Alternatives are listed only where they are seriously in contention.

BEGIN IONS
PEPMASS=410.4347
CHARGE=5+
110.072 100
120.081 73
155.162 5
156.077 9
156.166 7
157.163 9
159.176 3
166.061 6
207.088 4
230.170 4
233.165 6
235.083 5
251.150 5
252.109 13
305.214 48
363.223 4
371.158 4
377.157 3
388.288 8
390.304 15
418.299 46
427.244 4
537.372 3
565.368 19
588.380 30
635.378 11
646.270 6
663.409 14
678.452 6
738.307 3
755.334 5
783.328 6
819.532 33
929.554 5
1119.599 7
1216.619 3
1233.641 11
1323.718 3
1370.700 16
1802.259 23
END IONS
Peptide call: (tmtpro)-LFIHNHEQHHK(tmtpro)
Estimated probability: 99%
Mods: a TMTpro tag on the N-terminus and a TMTpro tag on K11
Chemical formula: C81[13C]14H144N24[15N]4O22
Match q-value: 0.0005
Source protein: Procollagen-lysine,2-oxoglutarate 5-dioxygenase 1 (PLOD1, Q02809)
Residues: 320-330
Order taken from the database: H6-Q8, H10-K11
Fragment annotation:
110.072,imm. H
120.081,imm. F
251.150,internal-IH
252.109,internal-HN
305.214,intact tag
363.223,y3++
390.304,a1
418.299,b1
537.372,a2
565.368,b2
588.380,y2
678.452,b3
929.554,b5
1119.599,y6
1216.619,y7-NH3
1233.641,y7
1323.718,b8
1370.700,y8

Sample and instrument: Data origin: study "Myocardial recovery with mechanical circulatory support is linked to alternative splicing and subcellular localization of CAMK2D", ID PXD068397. Sampled organism(s): Homo sapiens. enzyme=trypsin. Mass spectrometer: Q Exactive HF-X. These are deconvoluted peaks, so an ion of higher charge, the precursor included, can appear at its 1+ m/z.